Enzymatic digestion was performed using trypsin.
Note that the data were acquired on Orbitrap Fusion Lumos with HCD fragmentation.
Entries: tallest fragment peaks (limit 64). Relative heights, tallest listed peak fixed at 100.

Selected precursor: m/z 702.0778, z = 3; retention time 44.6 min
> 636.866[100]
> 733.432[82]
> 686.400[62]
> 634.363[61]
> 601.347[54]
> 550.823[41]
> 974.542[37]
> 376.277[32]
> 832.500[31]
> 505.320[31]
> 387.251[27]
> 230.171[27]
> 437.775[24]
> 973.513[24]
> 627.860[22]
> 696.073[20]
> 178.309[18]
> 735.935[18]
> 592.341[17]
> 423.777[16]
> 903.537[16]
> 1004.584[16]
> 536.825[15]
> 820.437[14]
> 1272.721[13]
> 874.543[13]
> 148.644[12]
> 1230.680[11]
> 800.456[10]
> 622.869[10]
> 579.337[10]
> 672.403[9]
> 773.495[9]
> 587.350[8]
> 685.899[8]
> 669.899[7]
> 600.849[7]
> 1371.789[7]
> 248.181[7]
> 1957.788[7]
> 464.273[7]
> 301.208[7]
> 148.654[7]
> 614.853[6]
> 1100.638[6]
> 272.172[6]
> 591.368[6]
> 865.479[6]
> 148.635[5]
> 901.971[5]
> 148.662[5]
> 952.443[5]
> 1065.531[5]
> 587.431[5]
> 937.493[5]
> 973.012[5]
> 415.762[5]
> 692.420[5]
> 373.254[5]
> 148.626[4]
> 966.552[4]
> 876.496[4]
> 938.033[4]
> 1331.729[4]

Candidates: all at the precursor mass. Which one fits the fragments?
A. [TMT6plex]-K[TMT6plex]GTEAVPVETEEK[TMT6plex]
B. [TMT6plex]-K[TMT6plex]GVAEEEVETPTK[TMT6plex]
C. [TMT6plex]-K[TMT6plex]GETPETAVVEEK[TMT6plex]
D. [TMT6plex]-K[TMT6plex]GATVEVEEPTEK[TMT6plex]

Option: C; peptide: [TMT6plex]-K[TMT6plex]GETPETAVVEEK[TMT6plex].

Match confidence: 99%
Identified fragments:
y1+ 376.277
y2+ 505.320
y3+ 634.363
y4+ 733.432
y5+ 832.500
y6+ 903.537
y7+ 1004.584
y9+ 1230.680
y10+ 1331.729
b1+ 587.431
b3+ 773.495
b3++ 387.251
b4+ 874.543
b4++ 437.775
b6+ 1100.638
b6++ 550.823
b7++ 601.347
b8+ 1272.721
b8++ 636.866
b9+ 1371.789
b9++ 686.400
b10++ 735.935
b11++ 800.456
b7-H2O++ 592.341
b8-H2O++ 627.860
prec-H2O+++ 696.073
cleaved tag 230.171